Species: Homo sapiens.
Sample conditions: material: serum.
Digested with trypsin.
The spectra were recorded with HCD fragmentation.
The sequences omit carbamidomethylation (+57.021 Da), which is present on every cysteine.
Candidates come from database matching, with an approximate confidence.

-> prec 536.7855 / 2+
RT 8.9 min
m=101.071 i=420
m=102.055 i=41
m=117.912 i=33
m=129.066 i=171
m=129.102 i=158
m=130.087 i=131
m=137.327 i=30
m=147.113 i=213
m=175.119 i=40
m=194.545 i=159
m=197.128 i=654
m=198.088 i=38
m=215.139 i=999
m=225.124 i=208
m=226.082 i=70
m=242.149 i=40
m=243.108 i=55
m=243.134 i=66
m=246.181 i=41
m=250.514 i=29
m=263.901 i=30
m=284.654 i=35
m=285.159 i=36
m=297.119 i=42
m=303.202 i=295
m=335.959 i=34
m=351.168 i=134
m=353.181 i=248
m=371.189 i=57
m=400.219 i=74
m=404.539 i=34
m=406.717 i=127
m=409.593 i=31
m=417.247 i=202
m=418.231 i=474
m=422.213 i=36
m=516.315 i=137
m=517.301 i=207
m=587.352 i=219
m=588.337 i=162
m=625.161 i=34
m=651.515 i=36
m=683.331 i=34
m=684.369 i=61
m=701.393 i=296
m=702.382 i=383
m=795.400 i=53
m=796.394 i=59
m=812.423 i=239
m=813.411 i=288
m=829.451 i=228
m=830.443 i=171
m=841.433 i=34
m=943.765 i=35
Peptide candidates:
1) EIQNAVN[Deamidated]GVK (prob. 60%)
2) EIQN[Deamidated]AVNGVK (prob. 40%)
Source protein: Clusterin (CLU, P10909)
Position in protein: 45-54
Matched peaks (best match): 101.071 [imm(Q)], 102.055 [a(1)], 129.102 [y(1)-H2O], 130.087 [y(1)-NH3], 147.113 [y(1)], 215.139 [a(2)], 225.124 [b(2)-H2O], 242.149 [internal IQ], 243.108 [internal QN], 243.134 [b(2)], 246.181 [y(2)], 303.202 [y(3)], 353.181 [b(3)-H2O], 371.189 [b(3)], 400.219 [y(4)-H2O], 418.231 [y(4)], 517.301 [y(5)], 588.337 [y(6)], 702.382 [y(7)], 813.411 [y(8)-NH3], 830.443 [y(8)]